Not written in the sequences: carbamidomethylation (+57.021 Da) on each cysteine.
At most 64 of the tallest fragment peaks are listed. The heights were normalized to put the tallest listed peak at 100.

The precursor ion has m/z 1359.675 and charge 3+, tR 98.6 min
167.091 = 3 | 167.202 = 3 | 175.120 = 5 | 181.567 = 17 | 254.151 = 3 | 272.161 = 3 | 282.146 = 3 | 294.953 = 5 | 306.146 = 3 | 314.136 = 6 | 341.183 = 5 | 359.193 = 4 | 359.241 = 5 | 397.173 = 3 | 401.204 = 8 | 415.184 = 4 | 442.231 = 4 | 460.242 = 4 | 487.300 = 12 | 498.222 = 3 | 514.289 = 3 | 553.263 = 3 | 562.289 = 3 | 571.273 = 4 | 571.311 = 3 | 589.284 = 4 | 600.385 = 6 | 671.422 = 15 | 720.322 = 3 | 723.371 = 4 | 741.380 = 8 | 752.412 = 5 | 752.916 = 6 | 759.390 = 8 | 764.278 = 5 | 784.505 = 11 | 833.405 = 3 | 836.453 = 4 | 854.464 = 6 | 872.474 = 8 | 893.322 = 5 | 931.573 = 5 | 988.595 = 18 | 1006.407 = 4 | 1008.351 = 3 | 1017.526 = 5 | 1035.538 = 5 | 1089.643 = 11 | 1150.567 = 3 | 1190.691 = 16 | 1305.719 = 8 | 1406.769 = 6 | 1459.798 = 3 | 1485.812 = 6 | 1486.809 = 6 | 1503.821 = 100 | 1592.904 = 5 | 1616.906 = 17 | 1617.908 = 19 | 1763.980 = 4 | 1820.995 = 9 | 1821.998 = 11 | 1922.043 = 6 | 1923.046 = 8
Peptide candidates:
* STK[Acetyl]TEK[Acetyl]LYDPTESSM[Oxidation]DELTGFLPTDTTGFIAIQAIR, very likely, 90%
Chemical formula: C179H282N42O64S
Calculated mass: 4075.9824 Da
Bonds covered: 24 of 35
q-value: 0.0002
Taxon: Saccharomyces cerevisiae
Neutral mass: 4076.003 Da
Annotation:
167.091 = 3 (n/a) | 167.202 = 3 (n/a) | 175.120 = 5 (y1) | 181.567 = 17 (n/a) | 254.151 = 3 (internal-TK[Acetyl]-H2O) | 272.161 = 3 (internal-TK[Acetyl]) | 282.146 = 3 (n/a) | 294.953 = 5 (n/a) | 306.146 = 3 (internal-TGF) | 314.136 = 6 (internal-DPT) | 341.183 = 5 (b3-H2O) | 359.193 = 4 (b3) | 359.241 = 5 (y3) | 397.173 = 3 (n/a) | 401.204 = 8 (internal-K[Acetyl]TE) | 415.184 = 4 (internal-PTES) | 442.231 = 4 (b4-H2O) | 460.242 = 4 (b4) | 487.300 = 12 (y4) | 498.222 = 3 (n/a) | 514.289 = 3 (internal-TEK[Acetyl]L) | 553.263 = 3 (n/a) | 562.289 = 3 (internal-K[Acetyl]LYD) | 571.273 = 4 (b5-H2O) | 571.311 = 3 (internal-K[Acetyl]TEK[Acetyl]) | 589.284 = 4 (b5) | 600.385 = 6 (y5) | 671.422 = 15 (y6) | 720.322 = 3 (n/a) | 723.371 = 4 (n/a) | 741.380 = 8 (b6-H2O) | 752.412 = 5 (y14 2+) | 752.916 = 6 (y14 2+ iso1) | 759.390 = 8 (b6) | 764.278 = 5 (n/a) | 784.505 = 11 (y7) | 833.405 = 3 (n/a) | 836.453 = 4 (n/a) | 854.464 = 6 (b7-H2O) | 872.474 = 8 (b7) | 893.322 = 5 (n/a) | 931.573 = 5 (y8) | 988.595 = 18 (y9) | 1006.407 = 4 (n/a) | 1008.351 = 3 (n/a) | 1017.526 = 5 (b8-H2O) | 1035.538 = 5 (b8) | 1089.643 = 11 (y10) | 1150.567 = 3 (b9) | 1190.691 = 16 (y11) | 1305.719 = 8 (y12) | 1406.769 = 6 (y13) | 1459.798 = 3 (n/a) | 1485.812 = 6 (y14-H2O) | 1486.809 = 6 (y14-H2O iso1) | 1503.821 = 100 (y14) | 1592.904 = 5 (n/a) | 1616.906 = 17 (y15) | 1617.908 = 19 (y15 iso1) | 1763.980 = 4 (y16) | 1820.995 = 9 (y17) | 1821.998 = 11 (y17 iso1) | 1922.043 = 6 (y18) | 1923.046 = 8 (y18 iso1)

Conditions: Source organism: Saccharomyces cerevisiae. Conditions of this sample: material: cells; medium: medium lacking leucine and uracil. Proteins were proteolysed with trypsin. Fragmentation by HCD; spectra measured on Orbitrap Eclipse.